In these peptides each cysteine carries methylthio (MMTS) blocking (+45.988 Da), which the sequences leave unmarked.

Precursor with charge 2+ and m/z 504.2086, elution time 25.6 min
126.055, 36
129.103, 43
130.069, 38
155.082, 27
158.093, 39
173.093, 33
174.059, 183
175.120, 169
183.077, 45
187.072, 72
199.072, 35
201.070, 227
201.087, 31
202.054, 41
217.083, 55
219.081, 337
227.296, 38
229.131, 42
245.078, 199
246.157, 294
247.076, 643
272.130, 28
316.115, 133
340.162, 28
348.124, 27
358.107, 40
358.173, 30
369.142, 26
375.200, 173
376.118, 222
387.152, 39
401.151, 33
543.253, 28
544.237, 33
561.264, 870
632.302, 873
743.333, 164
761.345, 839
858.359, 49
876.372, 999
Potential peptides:
  MDEAGEEAR 0.99
Modified residues: none; Elemental formula: C38H62N12O18S; Theoretical neutral mass: 1006.4026 Da; Bond coverage: 7 of 8; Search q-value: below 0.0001; Observed mass: 1006.403 Da; Order not fixed by the main ion series: G5-E6
Fragment ions: y1-NH3+ 158.093; internal EA-CO 173.093; y1+ 175.120; internal EA-H2O 183.077; internal GE 187.072; internal EA 201.087; internal DE-CO 217.083; a2+ 219.081; y2-NH3+ 229.131; internal DE 245.078; y2+ 246.157; b2+ 247.076; y5-H2O++ 272.130; internal DEA 316.115; a3+ 348.124; b3-H2O+ 358.107; y3-NH3+ 358.173; y3+ 375.200; b3+ 376.118; internal EAGE 387.152; y5-H2O+ 543.253; y5-NH3+ 544.237; y5+ 561.264; y6+ 632.302; y7-H2O+ 743.333; y7+ 761.345; y8-H2O+ 858.359; y8+ 876.372

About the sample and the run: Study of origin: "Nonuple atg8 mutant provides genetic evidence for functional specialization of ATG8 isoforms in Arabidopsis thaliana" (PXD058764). The sample comes from Arabidopsis thaliana. Conditions of this sample: strain: Col-0; material: seedlings, 7-day-old; extract: streptavidin pull-down of biotinylated proteins, on-bead trypsin digest. Proteins were cut into peptides with trypsin. Tandem mass spectra were obtained on Orbitrap Exploris 480 by means of HCD fragmentation.